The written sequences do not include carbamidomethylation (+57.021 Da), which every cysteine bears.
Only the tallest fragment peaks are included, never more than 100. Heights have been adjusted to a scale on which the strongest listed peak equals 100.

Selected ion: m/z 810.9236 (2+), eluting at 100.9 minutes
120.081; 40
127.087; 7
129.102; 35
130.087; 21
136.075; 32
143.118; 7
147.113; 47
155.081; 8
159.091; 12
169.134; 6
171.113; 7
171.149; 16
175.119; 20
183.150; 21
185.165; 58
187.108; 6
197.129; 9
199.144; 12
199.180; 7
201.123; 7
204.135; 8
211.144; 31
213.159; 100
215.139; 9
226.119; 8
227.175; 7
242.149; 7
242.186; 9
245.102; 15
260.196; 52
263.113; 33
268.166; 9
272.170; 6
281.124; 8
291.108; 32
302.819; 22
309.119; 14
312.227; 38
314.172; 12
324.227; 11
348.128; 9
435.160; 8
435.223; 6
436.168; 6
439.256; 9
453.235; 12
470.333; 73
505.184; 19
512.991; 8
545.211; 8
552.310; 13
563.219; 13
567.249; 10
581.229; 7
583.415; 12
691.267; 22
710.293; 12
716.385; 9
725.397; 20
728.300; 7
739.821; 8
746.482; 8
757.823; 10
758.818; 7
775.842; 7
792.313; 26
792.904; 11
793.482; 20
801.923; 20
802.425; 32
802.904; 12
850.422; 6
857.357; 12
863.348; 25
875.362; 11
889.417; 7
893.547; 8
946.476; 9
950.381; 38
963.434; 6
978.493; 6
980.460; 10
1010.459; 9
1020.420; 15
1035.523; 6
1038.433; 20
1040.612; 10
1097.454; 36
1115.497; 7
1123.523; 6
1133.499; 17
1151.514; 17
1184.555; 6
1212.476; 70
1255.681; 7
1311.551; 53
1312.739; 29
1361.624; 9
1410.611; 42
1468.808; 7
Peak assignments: y1 (147.113); y2 (260.196); y4 (470.333); y5 (583.415); y6 (746.482); y7 (893.547); y8 (1040.612); y11 (1312.739); y12^2 (725.397); b2 (309.119); b5 (581.229); b6 (728.300); b7 (875.362); b8 (1038.433); b9 (1151.514); y1-18 (129.102); y1-17 (130.087); y2-18 (242.186); y12-18^2 (716.385); b2-18 (291.108); b3-18 (348.128); b4-18 (435.160); b5-18 (563.219); b6-18 (710.293); b7-18 (857.357); b8-18 (1020.420); b9-18 (1133.499); b9-18^2 (567.249); a2 (281.124); a9 (1123.523); prec-18^2 (801.923); internal LPI (324.227); F immonium (120.081); Y immonium (136.075); prec-18^2+i (802.425)
Candidates, best first: {"[Acetyl]-EHGSQFFYLPIIK": "about even"}

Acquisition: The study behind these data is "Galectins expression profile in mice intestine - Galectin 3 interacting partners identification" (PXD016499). Sample source (organism): Mus musculus. Sample details: strain: C57BL/6; material: jejunum enterocytes. Protease for the digest: trypsin. Peptide fragmentation: HCD.